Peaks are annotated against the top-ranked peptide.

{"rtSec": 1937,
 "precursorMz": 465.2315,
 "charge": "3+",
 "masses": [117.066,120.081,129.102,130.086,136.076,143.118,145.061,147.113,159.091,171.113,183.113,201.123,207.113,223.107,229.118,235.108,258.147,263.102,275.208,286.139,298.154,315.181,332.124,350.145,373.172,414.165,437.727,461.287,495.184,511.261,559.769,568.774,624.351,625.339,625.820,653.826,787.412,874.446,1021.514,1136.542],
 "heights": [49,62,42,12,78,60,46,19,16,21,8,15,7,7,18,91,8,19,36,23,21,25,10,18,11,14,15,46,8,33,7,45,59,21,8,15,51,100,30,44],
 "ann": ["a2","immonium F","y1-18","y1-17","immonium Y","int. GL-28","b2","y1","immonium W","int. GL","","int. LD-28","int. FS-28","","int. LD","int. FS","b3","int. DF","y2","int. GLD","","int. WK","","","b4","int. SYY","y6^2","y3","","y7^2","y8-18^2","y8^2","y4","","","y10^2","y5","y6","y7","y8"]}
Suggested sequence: SGLDFSYYWKK 99%
Theoretical neutral mass: 1392.6714 Da | Precursor mass error: +0.9 ppm | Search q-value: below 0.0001 | Source protein: Glycosyl transferase family 2 (Amuc_0754, B2UQ55) | Neutral mass: 1392.673 Da

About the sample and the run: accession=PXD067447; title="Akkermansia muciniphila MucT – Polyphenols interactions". Sample source (organism): Akkermansia muciniphila ATCC BAA-835. The study examines how the gut bacterium Akkermansia muciniphila MucT adapts at the proteome level to dietary proanthocyanidins, with attention to iron acquisition and xenosiderophore uptake. Cultures were grown in basal medium with cranberry PACs, grape skin PACs, urolithin A or a vehicle control, in triplicate, and harvested after 12 and 21 hours. Sample conditions: strain: MucT (ATCC BAA-835); material: cells; medium: basal medium; treatment: vehicle control; time: 21 h. Digestion: trypsin. MS instrument: Orbitrap Exploris 480 | fragmentation: HCD.